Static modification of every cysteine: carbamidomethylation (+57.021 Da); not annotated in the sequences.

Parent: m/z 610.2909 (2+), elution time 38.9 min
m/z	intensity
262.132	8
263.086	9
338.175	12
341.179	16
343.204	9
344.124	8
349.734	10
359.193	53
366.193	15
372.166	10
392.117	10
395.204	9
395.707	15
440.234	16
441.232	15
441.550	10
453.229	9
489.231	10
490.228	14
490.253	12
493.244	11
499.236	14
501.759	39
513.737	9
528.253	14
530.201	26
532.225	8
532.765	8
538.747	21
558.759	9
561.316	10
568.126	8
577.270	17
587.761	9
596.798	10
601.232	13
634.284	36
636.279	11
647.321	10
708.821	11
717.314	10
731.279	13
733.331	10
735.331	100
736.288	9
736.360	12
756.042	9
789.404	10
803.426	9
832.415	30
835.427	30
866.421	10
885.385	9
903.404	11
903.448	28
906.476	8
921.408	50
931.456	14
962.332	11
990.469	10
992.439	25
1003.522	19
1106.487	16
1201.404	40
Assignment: INAWTGSMPDK [high, 99%]
Monoisotopic mass: 1218.5703 Da
Precursor error: -2.5 ppm
Backbone bonds with an ion: 8 of 10
Source protein: Ependymin-1-like (epd, A0A8D0ARR3)
Assignments: y3 359.193; y4 490.228; y5 577.270; y6 634.284; y7 735.331; y8 921.408; y9 992.439; y10 1106.487; y3-H2O 341.179; y7-H2O 717.314; y8-H2O 903.404; int(MPD) 344.124; int(NAW) 372.166

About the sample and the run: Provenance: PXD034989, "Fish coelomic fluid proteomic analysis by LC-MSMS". The proteins had been digested by trypsin. Recorded on timsTOF Pro.